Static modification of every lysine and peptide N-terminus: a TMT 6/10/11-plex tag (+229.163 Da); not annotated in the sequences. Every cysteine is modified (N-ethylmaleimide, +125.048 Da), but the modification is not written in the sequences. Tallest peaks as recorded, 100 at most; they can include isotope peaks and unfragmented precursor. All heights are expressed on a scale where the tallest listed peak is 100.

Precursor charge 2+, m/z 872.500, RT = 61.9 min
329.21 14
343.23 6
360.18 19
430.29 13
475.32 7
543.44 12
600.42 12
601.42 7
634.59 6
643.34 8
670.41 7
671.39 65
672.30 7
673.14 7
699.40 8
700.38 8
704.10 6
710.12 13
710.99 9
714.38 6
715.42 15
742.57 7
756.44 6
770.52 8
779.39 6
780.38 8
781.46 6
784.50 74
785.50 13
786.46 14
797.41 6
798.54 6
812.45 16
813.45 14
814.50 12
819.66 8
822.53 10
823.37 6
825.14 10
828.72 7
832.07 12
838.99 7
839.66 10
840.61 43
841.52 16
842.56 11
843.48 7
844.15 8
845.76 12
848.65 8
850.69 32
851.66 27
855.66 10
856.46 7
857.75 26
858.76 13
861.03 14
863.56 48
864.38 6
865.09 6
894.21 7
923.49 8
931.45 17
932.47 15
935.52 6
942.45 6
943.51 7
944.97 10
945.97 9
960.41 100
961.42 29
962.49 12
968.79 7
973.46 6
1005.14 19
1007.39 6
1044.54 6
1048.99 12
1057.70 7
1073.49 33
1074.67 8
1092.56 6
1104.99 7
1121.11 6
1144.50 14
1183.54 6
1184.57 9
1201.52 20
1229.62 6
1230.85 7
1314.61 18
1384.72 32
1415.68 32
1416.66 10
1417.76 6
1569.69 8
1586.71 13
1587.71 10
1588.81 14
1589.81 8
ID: VTLQIPTSSLDANR
Chance of being right: 99%
Alternatives: -
Modified residues: only the fixed ones
Chemical formula: C72[13C]4H131N20[15N]O25
Theoretical neutral mass: 1742.9730 Da
Share of listed intensity explained: 43%
Cleavages seen: 8 of 13
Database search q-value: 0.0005
Protein: Kinesin family member 13B (Kif13b, A0A286YCV9)
Protein positions: 715-728
Fragment ions: y3 (360.18); y4 (475.32); y9 (960.41); y10 (1073.49); y11 (1201.52); y12 (1314.61); y13 (1415.68); b1 (329.21); b2 (430.29); b3 (543.44); b4 (671.39); b5 (784.50); b11 (1384.72); b13 (1569.69); y9-H2O (942.45); y11-H2O (1183.54); y11-NH3 (1184.57); a4 (643.34); a5 (756.44); p-H2O++ (863.56); b4 iso1 (672.30); b5 iso1 (785.50); y9 iso1 (961.42); y10 iso1 (1074.67); y13 iso1 (1416.66)

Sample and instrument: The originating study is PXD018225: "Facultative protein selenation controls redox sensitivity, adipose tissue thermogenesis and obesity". This one is from Mus musculus. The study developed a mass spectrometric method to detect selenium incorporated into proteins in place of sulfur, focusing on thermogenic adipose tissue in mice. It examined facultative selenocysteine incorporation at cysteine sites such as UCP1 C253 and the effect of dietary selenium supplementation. The proteins underwent trypsin digestion. Measured on LTQ Orbitrap Velos (CID). Fragment masses are of low resolution, good to about 0.5 m/z.